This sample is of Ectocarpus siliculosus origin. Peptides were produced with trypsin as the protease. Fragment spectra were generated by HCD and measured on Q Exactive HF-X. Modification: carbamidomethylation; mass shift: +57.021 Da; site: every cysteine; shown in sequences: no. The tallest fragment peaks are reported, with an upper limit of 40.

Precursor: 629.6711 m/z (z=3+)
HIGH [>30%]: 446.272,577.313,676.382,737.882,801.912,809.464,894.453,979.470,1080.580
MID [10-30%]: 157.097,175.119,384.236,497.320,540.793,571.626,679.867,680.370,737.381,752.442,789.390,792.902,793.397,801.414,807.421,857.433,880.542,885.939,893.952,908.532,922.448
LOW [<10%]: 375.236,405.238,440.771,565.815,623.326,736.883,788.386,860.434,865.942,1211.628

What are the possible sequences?
#1 LNRLPSAGVGDMVMATVR	99%

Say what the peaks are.
157.097 (GV internal); 175.119 (y1); 375.236 (y3); 384.236 (b3); 405.238 (b8^2+); 446.272 (y4); 497.320 (b4); 540.793 (b11^2+); 577.313 (y5); 676.382 (y6); 752.442 (b7); 807.421 (y7); 809.464 (b8); 880.542 (a9); 908.532 (b9); 922.448 (y8); 979.470 (y9); 1080.580 (b11); 1211.628 (b12)

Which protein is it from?
60S ribosomal protein L23 (Esi_0174_0048, D8LGN4), residues 49 to 66.